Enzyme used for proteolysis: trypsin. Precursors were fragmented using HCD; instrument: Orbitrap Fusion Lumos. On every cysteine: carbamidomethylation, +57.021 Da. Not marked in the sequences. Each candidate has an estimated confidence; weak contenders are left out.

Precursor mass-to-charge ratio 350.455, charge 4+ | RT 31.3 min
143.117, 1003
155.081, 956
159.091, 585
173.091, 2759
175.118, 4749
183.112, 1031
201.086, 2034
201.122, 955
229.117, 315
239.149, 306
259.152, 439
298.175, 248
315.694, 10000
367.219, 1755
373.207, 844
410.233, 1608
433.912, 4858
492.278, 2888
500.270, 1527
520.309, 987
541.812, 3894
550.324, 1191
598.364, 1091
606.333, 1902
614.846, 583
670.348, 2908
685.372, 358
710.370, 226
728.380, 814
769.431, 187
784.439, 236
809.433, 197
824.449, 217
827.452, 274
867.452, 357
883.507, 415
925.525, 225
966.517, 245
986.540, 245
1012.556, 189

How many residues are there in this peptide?
Residue count: 11.

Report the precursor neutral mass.
1397.791 Da, calculated as (m/z − 1.00728) × 4.

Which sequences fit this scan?
1. VAEVVRDLWRR: secure

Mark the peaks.
- 143.117: a2
- 159.091: imm. W
- 173.091: int. AE-CO
- 175.118: y1
- 201.086: int. AE
- 201.122: int. EV-CO
- 229.117: int. EV
- 259.152: y3 2+
- 315.694: y4 2+
- 367.219: y8 3+
- 373.207: y5 2+
- 410.233: y9 3+
- 433.912: y10 3+
- 492.278: y7-NH3 2+
- 500.270: y3-NH3
- 541.812: y8-NH3 2+
- 550.324: y8 2+
- 606.333: y9-NH3 2+
- 614.846: y9 2+
- 728.380: y5-NH3

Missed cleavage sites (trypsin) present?
2; cleavage was missed after R6 and R10.